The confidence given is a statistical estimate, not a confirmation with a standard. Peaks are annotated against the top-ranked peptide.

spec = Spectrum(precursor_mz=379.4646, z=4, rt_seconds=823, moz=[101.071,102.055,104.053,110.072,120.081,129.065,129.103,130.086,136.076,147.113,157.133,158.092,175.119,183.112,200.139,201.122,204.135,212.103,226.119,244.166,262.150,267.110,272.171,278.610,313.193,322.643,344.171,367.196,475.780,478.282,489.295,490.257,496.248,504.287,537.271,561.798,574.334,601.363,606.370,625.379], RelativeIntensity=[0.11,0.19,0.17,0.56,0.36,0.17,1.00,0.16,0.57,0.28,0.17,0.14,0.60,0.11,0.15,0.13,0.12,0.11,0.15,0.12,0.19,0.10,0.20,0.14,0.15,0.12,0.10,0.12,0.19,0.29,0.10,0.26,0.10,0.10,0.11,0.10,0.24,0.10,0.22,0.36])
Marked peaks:
175.119,y1 +R
272.171,y2 +P
625.379,y5 +PQK
313.193,y5²⁺
158.092,y1-NH3
489.295,y8-H2O²⁺
101.071,imm Q
102.055,imm E
104.053,imm M
Peptide matches:
- TM(ox)ASLELKPQKPR [0.90]
Molecular formula: C65H115N19O20S
Explained intensity: 23%
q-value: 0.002
From protein: Chemotaxis phosphatase CheX-like domain-containing protein (VC_0377, Q9KUY1)
Protein positions: 19-31
Taxon: Vibrio cholerae
Observed mass: 1513.829 Da

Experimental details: The sample material stems from Vibrio cholerae O1 biovar El Tor str. N16961. Sample details: strain: N16961; material: membrane fraction; fraction: gel band 10. The protein sample was treated with trypsin for digestion. Instrument | Orbitrap Fusion Lumos.